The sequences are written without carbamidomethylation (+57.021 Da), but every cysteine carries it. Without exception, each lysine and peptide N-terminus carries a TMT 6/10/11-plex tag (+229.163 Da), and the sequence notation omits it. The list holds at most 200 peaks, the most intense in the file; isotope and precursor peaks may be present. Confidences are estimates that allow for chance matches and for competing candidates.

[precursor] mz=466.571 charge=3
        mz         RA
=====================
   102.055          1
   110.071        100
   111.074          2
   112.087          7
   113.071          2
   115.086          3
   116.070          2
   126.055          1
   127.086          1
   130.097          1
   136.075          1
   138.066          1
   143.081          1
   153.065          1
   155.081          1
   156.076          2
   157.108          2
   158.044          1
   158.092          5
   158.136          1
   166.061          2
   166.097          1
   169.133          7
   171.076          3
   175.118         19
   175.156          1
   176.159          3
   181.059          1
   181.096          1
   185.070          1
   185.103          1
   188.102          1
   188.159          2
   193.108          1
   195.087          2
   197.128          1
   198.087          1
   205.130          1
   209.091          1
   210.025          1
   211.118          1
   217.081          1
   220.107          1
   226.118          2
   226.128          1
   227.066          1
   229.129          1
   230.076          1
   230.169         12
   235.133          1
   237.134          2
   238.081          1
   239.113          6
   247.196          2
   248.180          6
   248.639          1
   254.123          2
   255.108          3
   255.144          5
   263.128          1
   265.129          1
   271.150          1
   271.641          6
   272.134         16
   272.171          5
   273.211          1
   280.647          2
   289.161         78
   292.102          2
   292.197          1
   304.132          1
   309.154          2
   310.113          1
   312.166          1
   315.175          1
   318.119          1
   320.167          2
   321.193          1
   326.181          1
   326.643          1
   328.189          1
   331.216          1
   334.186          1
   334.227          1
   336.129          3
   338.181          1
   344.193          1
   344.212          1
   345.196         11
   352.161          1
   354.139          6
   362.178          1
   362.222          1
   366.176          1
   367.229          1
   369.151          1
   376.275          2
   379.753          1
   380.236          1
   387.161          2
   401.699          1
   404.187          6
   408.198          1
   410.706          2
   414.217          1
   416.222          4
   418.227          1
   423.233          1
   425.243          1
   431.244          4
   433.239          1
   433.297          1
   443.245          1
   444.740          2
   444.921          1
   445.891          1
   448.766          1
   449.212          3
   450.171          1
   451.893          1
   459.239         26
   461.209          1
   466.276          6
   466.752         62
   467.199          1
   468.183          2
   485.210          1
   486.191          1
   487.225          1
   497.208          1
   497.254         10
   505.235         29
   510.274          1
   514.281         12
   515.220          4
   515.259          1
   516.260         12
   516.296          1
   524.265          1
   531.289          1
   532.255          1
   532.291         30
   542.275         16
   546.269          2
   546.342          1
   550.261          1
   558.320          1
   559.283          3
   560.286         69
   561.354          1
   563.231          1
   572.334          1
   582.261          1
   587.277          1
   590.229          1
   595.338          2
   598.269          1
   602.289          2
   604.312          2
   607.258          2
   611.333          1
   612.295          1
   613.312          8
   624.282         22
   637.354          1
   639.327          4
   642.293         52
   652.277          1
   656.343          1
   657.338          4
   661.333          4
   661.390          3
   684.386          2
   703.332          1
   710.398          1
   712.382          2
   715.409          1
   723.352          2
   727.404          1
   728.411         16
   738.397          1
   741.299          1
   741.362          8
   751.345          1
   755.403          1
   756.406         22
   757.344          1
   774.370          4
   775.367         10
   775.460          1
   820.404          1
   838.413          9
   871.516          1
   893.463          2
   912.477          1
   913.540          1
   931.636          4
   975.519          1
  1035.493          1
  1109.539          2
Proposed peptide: DNTPVHTDNR [0.99]
Modifications: only the fixed ones; Calculated monoisotopic mass: 1396.6898 Da; Cleavages seen: 9 of 9; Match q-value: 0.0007; Source protein: Ig-like domain-containing protein (NEMVEDRAFT_v1g80686, A7RGL8); Protein positions: 214-223; Precursor neutral mass: 1396.691 Da
Peak annotations:
imm(H): 110.071
imm(H) isotope: 111.074
imm(R-NH3): 112.087
y1-H2O: 157.108
y1-NH3: 158.092
int(PV-CO): 169.133
y1: 175.118
int(PV): 197.128
int(HT-CO): 211.118
int(TD): 217.081
int(DN): 230.076
intact tag: 230.169
int(VH): 237.134
int(HT): 239.113
y2-H2O: 271.150
y2-NH3: 272.134
y2: 289.161
int(PVH): 334.186
int(HTD-H2O): 336.129
int(VHT): 338.181
b1: 345.196
int(HTD): 354.139
y6-H2O 2+: 362.178
y3-NH3: 387.161
y3: 404.187
y7-H2O 2+: 410.706
a2: 431.244
b2: 459.239
int(HTDN): 468.183
y4-H2O: 487.225
y4: 505.235
a3: 532.291
b3-H2O: 542.275
b8-H2O 2+: 546.269
int(PVHTD): 550.261
b3: 560.286
b9 2+: 612.295
y5-H2O: 624.282
b4-H2O: 639.327
y5: 642.293
b4: 657.338
y6-H2O: 723.352
a5: 728.411
b5-H2O: 738.397
y6: 741.362
b5: 756.406
y7-H2O: 820.404
y7: 838.413
b6: 893.463
y9-H2O: 1035.493
b8: 1109.539

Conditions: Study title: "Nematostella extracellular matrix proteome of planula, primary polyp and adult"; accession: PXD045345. Species of origin: Nematostella vectensis. Conditions of this sample: material: decellularized mesoglea (extracellular matrix). Protease for the digest: trypsin. Recorded on Q Exactive.